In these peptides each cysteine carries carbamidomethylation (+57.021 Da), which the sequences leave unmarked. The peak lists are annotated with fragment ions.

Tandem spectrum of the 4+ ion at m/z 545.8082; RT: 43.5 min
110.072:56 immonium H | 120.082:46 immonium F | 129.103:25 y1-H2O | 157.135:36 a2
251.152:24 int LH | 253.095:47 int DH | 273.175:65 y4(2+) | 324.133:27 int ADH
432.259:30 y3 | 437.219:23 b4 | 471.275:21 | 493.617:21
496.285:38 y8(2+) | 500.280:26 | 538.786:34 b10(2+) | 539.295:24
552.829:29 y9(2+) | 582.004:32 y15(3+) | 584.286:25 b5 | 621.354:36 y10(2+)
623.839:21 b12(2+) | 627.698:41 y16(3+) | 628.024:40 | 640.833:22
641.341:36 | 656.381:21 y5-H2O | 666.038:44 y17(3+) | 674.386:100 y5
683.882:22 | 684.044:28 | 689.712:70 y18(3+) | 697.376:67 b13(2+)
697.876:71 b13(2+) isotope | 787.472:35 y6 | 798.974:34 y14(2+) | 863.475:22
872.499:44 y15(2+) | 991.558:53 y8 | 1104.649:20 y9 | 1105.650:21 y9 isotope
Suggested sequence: LADHFGGKLHLGFIEIREK
Reliability: 70%
Close rivals: LADHFGGKLHLGFIQ[+0.9840]IREK (20%)
Neutral mass: 2179.204 Da

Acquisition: The specimen is from Homo sapiens. The protease here was trypsin. Fragmentation type: HCD.